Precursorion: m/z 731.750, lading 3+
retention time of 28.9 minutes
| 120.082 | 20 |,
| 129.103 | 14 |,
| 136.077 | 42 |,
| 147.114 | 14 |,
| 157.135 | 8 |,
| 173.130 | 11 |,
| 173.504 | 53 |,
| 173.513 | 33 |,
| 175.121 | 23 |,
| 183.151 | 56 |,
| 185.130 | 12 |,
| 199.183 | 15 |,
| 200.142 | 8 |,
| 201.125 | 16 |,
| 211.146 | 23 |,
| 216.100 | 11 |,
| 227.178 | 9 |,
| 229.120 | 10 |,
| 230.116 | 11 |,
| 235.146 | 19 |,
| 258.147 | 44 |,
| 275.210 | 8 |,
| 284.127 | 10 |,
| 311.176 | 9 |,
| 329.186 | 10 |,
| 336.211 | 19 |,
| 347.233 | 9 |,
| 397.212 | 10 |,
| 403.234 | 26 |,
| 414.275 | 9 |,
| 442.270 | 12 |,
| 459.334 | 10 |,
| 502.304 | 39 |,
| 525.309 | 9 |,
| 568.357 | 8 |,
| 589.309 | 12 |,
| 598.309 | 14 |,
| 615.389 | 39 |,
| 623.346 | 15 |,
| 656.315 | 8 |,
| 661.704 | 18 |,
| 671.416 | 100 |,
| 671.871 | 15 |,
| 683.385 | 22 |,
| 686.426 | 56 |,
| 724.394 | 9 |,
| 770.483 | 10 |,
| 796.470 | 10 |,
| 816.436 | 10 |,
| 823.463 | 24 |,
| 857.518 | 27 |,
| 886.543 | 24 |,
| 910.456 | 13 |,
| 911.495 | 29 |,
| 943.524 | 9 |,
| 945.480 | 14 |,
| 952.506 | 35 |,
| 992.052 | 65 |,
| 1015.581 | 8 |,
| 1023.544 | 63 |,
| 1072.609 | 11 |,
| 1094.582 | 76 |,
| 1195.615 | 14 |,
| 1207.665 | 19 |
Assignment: PIPPFLLDLDSQSVPDALKK (0.90)
Modifications: none
Formula: C102H165N23O30
Protein match: General transcriptional corepressor TUP1 (TUP1, P16649)
Protein positions: 297-316
Protein's organism: Saccharomyces cerevisiae
Order not fixed by the main ion series: P1-I2, P4-D10, S11-Q12, P15-D16, A17-L18
Peak assignments: 147.11 is y1, 275.21 is y2, 459.33 is y4, 671.42 is y6, 336.21 is y6^2+, 770.48 is y7, 857.52 is y8, 1072.61 is y10, 943.52 is y17^2+, 992.05 is y18^2+, 661.70 is y18^3+, 211.15 is b2, 129.10 is y1-18, 183.15 is a2, 284.13 is int. PDA, 397.21 is int. PDAL, 525.31 is int. PDALK, 568.36 is int. PPFLL, 683.39 is int. PPFLLD, 120.08 is immonium F

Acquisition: Taxonomy: Saccharomyces cerevisiae. Sample conditions: method: nano C18 LC, Orbitrap Fusion DDA, label-free. The sample was digested using trypsin. The peptide ions were fragmented by HCD.